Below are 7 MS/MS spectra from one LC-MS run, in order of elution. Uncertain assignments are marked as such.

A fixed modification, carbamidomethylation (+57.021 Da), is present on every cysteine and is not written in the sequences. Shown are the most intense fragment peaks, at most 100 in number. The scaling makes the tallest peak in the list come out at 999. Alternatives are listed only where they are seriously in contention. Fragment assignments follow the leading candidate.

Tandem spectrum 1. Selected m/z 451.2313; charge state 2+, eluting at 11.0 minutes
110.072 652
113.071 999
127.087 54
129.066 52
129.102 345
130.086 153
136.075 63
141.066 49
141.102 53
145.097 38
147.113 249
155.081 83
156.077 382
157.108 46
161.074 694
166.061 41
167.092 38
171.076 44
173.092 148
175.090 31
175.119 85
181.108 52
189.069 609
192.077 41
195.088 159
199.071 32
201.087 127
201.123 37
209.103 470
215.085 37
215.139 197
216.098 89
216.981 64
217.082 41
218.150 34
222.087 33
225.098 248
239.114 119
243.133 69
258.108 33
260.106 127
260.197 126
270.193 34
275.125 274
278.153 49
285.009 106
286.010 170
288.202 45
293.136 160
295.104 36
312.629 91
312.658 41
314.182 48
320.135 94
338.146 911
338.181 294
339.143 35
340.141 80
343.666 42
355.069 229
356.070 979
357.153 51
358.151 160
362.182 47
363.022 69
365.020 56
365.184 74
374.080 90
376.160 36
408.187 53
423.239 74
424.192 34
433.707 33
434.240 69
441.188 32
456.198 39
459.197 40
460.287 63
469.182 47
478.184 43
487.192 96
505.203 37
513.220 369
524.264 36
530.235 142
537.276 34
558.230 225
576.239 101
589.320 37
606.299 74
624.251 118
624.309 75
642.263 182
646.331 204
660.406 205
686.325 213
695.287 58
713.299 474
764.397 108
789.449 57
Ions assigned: no ion series assigned
Top candidate: not identified

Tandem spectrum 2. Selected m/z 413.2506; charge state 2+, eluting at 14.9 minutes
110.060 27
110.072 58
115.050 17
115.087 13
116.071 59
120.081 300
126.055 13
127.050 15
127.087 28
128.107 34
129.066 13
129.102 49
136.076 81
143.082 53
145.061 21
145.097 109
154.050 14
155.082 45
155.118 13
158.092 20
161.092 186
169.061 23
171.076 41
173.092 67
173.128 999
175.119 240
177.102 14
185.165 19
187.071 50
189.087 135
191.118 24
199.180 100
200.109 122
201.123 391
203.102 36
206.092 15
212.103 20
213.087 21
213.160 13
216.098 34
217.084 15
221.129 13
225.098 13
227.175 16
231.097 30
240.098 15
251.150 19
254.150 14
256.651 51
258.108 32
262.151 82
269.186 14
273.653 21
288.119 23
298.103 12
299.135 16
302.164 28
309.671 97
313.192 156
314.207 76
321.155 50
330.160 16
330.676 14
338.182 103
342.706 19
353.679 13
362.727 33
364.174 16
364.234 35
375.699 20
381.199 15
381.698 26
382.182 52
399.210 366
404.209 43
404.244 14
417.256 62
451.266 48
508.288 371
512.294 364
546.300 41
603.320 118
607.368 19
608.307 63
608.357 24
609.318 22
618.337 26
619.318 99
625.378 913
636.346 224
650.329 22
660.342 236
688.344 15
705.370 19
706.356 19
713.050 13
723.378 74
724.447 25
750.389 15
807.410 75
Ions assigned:
175.119 y_1 +R
262.151 y_2 +S
399.210 y_3 +H
512.294 y_4 +I
256.651 y_4^2
625.378 y_5 +L
313.192 y_5^2
724.447 y_6 +V
362.727 y_6^2
201.123 b_2 +TV
314.207 b_3 +L
158.092 y_1-NH3
381.199 y_3-H2O
382.182 y_3-NH3
607.368 y_5-H2O
608.357 y_5-NH3
173.128 a_2
404.244 parent-H2O^2
185.165 internal-VL-CO
199.180 internal-LI-CO
213.160 internal-VL
225.098 internal-HS
227.175 internal-LI
251.150 internal-IH
364.234 internal-LIH
110.072 H immonium
Top candidate: TVLIHSR
Confidence: 95%
Other contenders: none
Modifications: none
Intensity explained: 51%
Backbone bonds with an ion: 6 of 6
Protein match: Wd40 repeat-like protein (A0A0F7SPD0)
Likely co-fragmented peptide: TSQGIYR, 2+, precursor 412.72. Ions: b_2 189.087, y_2 338.182, y_3 451.266, y_4 508.288, y_5 636.346, y_6 723.378

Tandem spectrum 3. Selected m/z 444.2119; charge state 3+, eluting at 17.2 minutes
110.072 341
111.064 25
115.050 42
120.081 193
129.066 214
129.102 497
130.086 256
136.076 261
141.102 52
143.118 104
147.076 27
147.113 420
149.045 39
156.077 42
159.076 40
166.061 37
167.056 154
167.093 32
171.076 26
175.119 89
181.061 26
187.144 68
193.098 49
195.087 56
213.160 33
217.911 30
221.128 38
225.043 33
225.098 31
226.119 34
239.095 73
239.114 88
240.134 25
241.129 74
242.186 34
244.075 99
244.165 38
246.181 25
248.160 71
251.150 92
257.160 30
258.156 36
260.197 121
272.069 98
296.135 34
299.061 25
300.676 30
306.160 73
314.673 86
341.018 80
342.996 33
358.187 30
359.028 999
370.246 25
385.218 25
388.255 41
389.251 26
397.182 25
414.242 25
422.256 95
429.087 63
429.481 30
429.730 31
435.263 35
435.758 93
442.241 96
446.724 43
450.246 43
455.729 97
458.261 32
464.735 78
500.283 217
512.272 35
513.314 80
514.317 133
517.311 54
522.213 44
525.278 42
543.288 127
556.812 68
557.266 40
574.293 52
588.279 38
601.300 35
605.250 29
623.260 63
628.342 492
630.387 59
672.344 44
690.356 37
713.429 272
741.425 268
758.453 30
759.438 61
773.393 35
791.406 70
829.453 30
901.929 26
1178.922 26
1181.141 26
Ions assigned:
147.113 y_1 +K
248.160 y_2 +T
385.218 y_3 +H
442.241 y_4 +G
543.288 y_5 +T
690.356 y_6 +F
791.406 y_7 +T
464.735 y_8^2 +H
129.102 y_1-H2O
130.086 y_1-NH3
525.278 y_5-H2O
672.344 y_6-H2O
773.393 y_7-H2O
455.729 y_8-H2O^2
512.272 y_9-H2O^2
272.069 b_2-H2O
522.213 b_4-H2O
623.260 b_5-H2O
296.135 internal-TGH
397.182 internal-TGHT
110.072 H immonium
120.081 F immonium
Top candidate: ECIHTFTGHTK
Confidence: 99%
Other contenders: none
Modifications: only the fixed ones
Intensity explained: 30%
Backbone bonds with an ion: 8 of 10
Protein match: Pre-mRNA-processing factor 17 (A0A0F7SRN1)

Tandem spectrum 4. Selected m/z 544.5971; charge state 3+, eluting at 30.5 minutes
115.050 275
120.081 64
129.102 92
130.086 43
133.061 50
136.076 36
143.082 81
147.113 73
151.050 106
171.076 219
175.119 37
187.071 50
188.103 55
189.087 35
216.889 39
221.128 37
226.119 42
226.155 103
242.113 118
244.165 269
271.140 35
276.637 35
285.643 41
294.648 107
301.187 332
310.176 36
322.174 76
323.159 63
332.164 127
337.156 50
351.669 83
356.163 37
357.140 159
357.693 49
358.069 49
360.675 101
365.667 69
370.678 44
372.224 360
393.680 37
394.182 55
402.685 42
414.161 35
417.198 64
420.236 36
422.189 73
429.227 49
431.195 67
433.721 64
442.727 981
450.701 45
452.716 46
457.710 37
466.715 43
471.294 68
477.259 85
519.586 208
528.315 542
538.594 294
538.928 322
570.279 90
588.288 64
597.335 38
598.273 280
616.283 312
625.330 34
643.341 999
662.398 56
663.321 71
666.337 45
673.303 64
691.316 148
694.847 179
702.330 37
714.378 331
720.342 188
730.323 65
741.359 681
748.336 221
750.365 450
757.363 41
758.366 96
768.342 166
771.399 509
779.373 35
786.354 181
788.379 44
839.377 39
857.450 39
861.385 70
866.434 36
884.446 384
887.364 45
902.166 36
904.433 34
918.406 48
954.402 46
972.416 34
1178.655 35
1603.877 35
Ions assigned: no ion series assigned
Top candidate: unknown

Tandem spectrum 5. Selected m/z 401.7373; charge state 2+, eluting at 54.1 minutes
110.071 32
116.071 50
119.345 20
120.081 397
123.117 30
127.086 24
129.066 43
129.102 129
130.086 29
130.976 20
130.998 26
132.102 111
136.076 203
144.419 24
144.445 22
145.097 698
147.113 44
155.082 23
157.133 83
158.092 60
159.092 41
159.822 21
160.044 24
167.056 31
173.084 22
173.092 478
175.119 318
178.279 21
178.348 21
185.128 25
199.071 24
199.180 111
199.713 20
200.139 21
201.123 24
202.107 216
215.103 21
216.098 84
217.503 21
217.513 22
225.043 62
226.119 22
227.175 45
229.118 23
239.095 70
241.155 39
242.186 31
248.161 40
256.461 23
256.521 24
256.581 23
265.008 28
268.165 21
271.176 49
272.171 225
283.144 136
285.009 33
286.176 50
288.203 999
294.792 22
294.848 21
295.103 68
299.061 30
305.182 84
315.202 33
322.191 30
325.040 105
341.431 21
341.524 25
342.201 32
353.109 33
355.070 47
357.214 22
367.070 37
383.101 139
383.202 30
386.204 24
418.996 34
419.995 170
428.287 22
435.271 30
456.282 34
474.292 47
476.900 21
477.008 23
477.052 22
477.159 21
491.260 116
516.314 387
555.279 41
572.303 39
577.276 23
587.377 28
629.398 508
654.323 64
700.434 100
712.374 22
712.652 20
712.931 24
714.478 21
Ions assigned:
132.102 y_1 +L
474.292 y_4 +KDV
587.377 y_5 +L
216.098 b_2 +TN
572.303 b_5 +LKD
456.282 y_4-H2O
199.071 b_2-NH3
555.279 b_5-NH3
Top candidate: TNLKDVL
Confidence: 30%
Other contenders: none
Likely co-fragmented peptide: TAIIDLR, 2+, precursor 401.25. Ions: b_2 173.092, y_1 175.119, b_3 286.176, y_2 288.203, y_4 516.314, y_5 629.398, y_6 700.434

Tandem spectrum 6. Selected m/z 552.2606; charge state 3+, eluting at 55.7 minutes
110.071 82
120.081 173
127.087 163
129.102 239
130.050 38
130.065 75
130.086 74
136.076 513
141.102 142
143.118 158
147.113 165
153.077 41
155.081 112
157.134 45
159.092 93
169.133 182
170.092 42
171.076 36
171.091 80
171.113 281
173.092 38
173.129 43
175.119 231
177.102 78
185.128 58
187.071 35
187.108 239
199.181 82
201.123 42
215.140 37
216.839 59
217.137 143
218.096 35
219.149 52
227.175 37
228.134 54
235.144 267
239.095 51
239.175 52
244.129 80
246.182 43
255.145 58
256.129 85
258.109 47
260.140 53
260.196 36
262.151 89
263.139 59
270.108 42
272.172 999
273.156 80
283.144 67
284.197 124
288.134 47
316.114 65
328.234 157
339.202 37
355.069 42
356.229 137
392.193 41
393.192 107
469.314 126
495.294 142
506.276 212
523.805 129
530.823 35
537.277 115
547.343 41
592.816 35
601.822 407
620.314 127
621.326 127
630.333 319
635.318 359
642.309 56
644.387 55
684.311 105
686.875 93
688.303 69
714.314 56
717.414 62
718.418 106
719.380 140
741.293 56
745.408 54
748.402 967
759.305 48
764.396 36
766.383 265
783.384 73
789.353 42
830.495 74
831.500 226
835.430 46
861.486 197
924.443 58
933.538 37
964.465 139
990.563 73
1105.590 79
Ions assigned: no ion series assigned
Top candidate: none found

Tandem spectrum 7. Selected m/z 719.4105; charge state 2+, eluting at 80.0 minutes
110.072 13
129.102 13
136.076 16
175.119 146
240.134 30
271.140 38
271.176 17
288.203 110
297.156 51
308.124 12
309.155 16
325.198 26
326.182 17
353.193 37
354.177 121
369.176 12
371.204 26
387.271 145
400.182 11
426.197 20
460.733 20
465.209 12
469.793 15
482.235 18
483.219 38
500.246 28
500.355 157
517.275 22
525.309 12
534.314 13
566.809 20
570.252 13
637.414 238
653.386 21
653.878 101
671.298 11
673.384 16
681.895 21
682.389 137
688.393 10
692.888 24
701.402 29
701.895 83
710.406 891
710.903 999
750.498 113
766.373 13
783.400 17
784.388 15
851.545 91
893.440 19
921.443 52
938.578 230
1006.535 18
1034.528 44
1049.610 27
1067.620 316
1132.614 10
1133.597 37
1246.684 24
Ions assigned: no ion series assigned
Top candidate: unassigned

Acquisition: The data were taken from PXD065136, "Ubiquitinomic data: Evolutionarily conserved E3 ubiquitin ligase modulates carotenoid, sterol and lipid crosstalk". Origin (species): Phaffia rhodozyma. Proteins were extracted from 12 h cultures in urea buffer, alkylated with iodoacetamide, digested with trypsin and desalted on C18. K-ε-GG peptides were enriched by antibody. Analysis used nanoLC C18 on a Q Exactive HF-X in positive mode, DDA top20 with HCD. Experimental condition: strain: CBS 6938; material: cells; time: 12 h culture; extract: K-ε-GG ubiquitin remnant peptide enrichment. The enzyme used for digestion was trypsin. The peptide ions were fragmented by HCD; the mass spectrometer was Q Exactive HF-X.